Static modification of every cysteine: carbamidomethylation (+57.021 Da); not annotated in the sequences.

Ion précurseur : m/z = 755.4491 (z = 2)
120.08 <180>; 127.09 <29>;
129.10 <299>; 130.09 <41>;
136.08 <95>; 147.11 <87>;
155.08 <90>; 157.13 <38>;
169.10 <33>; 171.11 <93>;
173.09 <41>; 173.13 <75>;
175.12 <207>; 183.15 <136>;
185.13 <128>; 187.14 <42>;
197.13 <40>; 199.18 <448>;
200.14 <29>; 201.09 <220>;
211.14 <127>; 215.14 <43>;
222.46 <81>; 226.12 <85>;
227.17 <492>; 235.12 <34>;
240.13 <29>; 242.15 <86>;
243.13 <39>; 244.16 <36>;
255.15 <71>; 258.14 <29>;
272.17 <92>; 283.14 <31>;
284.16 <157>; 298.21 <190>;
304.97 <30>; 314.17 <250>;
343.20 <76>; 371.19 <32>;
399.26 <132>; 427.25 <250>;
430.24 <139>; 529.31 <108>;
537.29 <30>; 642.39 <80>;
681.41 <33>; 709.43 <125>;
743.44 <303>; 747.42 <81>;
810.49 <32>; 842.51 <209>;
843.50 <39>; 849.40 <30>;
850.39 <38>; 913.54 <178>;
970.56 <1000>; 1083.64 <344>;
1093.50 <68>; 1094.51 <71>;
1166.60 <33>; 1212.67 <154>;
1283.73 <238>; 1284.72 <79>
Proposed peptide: LLAEIGAVTLVSAPR
Confidence: confident, 99%
Mods: none
Precursor mass error: -5.9 ppm
Share of listed intensity explained: 72%
Cleavages seen: 13 of 14
Protein: tRNA-splicing endonuclease subunit Sen34 (Tsen34, Q8BMZ5)
Protein positions: 59-73
Taxon: Mus musculus
Observed mass: 1508.884 Da
Peak identities:
m/z 157.13: internal-LA-CO
m/z 169.10: internal-AP
m/z 171.11: internal-IG
m/z 173.09: internal-AE-CO
m/z 175.12: y1
m/z 185.13: internal-LA
m/z 187.14: internal-TL-CO
m/z 197.13: internal-TL-H2O
m/z 199.18: a2
m/z 201.09: internal-AE
m/z 215.14: internal-TL
m/z 227.17: b2
m/z 240.13: internal-VSA-H2O
m/z 242.15: internal-IGA
m/z 243.13: internal-EI
m/z 255.15: y2-NH3
m/z 258.14: internal-VSA
m/z 272.17: y2
m/z 298.21: b3
m/z 314.17: internal-LAE
m/z 343.20: y3
m/z 371.19: internal-AEIG
m/z 399.26: a4
m/z 427.25: b4
m/z 430.24: y4
m/z 529.31: y5
m/z 642.39: y6
m/z 743.44: y7
m/z 842.51: y8
m/z 913.54: y9
m/z 970.56: y10
m/z 1083.64: y11
m/z 1212.67: y12
m/z 1283.73: y13

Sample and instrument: This one is from Mus musculus. Conditions of this sample: material: male germ cells; fraction: fraction 5. Cleaved with trypsin. Mass spectrometer: Q Exactive HF. Fragmentation method: HCD.